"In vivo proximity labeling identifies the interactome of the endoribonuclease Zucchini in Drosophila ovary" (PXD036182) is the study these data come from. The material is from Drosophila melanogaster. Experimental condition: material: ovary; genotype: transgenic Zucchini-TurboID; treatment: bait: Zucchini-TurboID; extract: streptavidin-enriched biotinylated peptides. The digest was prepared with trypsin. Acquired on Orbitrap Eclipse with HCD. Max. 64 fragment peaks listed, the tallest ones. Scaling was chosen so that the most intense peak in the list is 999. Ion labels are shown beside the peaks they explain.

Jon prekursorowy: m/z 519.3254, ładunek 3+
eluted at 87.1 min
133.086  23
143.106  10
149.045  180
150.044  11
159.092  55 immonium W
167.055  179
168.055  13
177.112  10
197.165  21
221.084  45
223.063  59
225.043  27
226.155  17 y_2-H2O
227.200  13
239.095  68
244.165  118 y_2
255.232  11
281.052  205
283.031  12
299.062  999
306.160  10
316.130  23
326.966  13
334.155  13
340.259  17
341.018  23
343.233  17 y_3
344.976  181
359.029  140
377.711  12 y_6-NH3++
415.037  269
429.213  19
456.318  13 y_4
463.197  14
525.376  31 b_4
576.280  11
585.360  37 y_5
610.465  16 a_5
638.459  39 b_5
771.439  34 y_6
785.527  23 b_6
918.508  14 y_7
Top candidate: [+57.0215]-KLLLIFWEIVPK
Chance of being right: 25%
Next best: K[+57.0215]LLLIFWEIVPK (10%)
Neutral mass: 1554.954 Da